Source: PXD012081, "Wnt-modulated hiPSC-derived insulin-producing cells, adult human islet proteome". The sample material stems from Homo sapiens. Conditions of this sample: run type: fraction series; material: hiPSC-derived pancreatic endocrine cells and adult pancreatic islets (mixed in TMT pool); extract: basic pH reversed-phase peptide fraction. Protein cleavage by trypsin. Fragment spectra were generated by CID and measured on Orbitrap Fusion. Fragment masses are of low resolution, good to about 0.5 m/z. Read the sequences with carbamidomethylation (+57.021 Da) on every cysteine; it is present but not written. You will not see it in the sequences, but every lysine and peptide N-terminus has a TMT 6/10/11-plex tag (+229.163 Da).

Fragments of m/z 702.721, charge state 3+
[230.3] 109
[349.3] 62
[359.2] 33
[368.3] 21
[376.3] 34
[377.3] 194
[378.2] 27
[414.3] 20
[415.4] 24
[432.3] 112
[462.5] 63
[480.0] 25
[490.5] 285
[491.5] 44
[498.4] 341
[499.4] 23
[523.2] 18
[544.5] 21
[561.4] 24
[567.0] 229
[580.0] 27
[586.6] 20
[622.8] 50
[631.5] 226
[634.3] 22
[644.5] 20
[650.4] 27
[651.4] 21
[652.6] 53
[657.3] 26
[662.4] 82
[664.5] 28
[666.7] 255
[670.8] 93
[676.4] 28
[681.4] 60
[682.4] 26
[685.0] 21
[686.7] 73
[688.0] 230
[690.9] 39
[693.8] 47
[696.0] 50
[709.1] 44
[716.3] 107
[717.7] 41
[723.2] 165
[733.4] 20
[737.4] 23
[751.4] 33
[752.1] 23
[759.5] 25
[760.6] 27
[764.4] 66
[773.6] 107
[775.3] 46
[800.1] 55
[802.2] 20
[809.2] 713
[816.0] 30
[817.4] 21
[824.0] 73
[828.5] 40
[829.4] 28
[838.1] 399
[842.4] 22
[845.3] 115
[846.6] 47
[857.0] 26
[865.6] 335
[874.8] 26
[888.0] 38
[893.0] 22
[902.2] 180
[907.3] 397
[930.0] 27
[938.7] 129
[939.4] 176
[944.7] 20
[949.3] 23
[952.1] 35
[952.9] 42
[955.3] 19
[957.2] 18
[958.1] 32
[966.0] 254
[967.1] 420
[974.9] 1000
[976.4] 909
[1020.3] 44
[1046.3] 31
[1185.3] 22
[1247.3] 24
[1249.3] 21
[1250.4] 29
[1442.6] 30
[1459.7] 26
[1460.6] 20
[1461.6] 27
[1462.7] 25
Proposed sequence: FLPEEEKLTEQER - 0.99
Theoretical neutral mass: 2105.1410 Da | Explained intensity: 49% | From protein: KIF-binding protein (KIFBP, Q96EK5) | Residues: 187-199 | Taxon: Homo sapiens | Neutral mass: 2105.141 Da
Assignments:
m/z 349.3: a(1)
m/z 377.3: b(1)
m/z 378.2: b(1) isotope
m/z 432.3: y(3)
m/z 462.5: a(2)
m/z 490.5: b(2)
m/z 491.5: b(2) isotope
m/z 561.4: y(4)
m/z 567.0: y(7)++
m/z 631.5: y(8)++
m/z 662.4: y(5)
m/z 666.7: b(7)++
m/z 696.0: y(9)++
m/z 716.3: b(4)
m/z 723.2: b(8)++
m/z 760.6: y(10)++
m/z 773.6: b(9)++
m/z 775.3: y(6)
m/z 809.2: y(11)++
m/z 838.1: b(10)++
m/z 845.3: b(5)
m/z 865.6: y(12)++
m/z 902.2: b(11)++
m/z 974.9: b(6)